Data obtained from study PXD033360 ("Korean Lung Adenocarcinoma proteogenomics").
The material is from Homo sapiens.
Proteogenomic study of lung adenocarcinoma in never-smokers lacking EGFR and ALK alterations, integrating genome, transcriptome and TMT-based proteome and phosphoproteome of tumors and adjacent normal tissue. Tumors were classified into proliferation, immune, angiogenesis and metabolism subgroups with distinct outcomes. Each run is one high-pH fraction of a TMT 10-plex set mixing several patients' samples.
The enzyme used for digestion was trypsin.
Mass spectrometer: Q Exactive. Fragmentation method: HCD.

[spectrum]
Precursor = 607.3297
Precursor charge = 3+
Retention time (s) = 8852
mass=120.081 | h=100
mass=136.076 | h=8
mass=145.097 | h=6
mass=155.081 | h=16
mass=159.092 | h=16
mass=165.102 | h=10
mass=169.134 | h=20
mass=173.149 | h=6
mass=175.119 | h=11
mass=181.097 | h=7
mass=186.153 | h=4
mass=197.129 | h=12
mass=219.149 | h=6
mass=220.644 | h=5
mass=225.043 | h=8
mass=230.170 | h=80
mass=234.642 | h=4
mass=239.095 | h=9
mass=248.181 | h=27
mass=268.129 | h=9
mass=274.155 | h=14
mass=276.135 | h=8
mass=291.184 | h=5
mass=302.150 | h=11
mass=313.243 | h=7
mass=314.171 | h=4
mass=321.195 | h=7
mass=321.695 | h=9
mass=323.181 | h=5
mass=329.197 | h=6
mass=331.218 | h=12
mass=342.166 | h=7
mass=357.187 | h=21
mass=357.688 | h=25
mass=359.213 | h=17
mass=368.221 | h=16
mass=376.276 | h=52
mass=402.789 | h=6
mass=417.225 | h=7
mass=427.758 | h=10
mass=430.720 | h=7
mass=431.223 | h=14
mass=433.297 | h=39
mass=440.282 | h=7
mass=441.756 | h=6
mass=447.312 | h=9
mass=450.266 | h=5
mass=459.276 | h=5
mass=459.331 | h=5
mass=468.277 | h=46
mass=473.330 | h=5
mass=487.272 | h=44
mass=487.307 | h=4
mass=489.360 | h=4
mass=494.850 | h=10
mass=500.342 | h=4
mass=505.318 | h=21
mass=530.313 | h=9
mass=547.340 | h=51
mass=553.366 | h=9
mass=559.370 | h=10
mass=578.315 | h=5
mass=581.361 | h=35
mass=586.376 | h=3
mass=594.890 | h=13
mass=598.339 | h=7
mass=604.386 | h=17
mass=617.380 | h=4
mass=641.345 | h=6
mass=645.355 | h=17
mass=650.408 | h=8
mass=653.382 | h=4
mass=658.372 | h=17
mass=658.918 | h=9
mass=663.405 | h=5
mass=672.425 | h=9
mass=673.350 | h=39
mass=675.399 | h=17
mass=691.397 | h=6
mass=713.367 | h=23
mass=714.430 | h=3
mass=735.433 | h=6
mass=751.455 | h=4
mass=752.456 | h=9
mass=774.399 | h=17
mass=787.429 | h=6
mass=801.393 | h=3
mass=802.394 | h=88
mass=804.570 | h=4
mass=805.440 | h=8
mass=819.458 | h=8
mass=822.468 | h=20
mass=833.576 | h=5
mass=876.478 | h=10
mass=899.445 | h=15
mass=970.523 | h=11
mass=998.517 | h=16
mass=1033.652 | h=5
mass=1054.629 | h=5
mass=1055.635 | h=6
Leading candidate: (tmt)-EQWEPVFQNGK(tmt)
Certainty: near certain, 99%
Also possible: n/a
PTMs: a TMT 6/10/11-plex tag on the N-terminus and a TMT 6/10/11-plex tag on K11; Molecular formula: C78[13C]8H128N18[15N]2O23; Precursor error: +0.1 ppm; Intensity explained: 51%; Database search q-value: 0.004; Species: Homo sapiens; Order not fixed by the main ion series: none
Ions assigned: 120.081 is immonium F | 802.394 is b4 | 230.170 is whole tag | 376.276 is y1 | 547.340 is y3 | 487.272 is b2 | 433.297 is y2 | 673.350 is b3 | 169.134 is internal-PV-CO | 822.468 is y5 | 359.213 is b1 | 658.372 is y4-NH3 | 675.399 is y4 | 645.355 is a3 | 774.399 is a4 | 159.092 is immonium W | 998.517 is b6 | 899.445 is b5 | 197.129 is internal-PV | 331.218 is a1 | 970.523 is a6 | 530.313 is y3-NH3 | 276.135 is internal-FQ | 805.440 is y5-NH3 | 459.276 is a2